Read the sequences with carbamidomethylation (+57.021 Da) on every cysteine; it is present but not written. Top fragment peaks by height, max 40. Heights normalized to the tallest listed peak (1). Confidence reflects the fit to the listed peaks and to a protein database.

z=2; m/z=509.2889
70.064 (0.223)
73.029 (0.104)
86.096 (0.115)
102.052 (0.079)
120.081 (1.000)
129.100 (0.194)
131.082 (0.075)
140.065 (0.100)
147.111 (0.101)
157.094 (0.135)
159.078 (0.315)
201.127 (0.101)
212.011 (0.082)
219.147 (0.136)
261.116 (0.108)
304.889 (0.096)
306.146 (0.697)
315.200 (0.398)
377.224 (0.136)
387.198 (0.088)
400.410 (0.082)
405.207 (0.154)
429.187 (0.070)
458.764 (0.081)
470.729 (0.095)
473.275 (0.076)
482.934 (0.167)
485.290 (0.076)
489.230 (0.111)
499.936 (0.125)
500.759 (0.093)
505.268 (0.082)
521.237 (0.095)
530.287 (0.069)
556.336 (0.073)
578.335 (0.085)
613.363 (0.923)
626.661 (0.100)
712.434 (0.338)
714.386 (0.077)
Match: TGFVGAGLPAK (near certain, 99%)
PTMs: none
Formula: C47H76N12O13
Monoisotopic mass: 1016.5655 Da
Cleavages seen: 7 of 10
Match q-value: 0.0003
Fragment annotation:
70.064 imm. P
86.096 imm. L/I
120.081 imm. F
131.082 a2
147.111 y1
157.094 VG internal
159.078 b2
306.146 b3
315.200 y3
387.198 b4-18
405.207 b4
458.764 y10^2
556.336 y6
613.363 y7
712.434 y8

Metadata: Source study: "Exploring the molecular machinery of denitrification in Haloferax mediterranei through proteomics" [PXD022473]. Material from Haloferax mediterranei ATCC 33500 was analysed. The sample: strain: R-4 (ATCC 33500); material: membrane fraction (detergent micelles); genotype: wild type; treatment: anaerobic with 50 mM nitrate (denitrifying); time: 6 days anaerobic incubation; medium: 20% salt water with 0.5% yeast extract; extract: Triton X-100 solubilised membrane proteins; method: reversed-phase peptide LC, positive ESI QTOF, Auto MS/MS. The digestion used trypsin. MS2 fragmentation method: CID.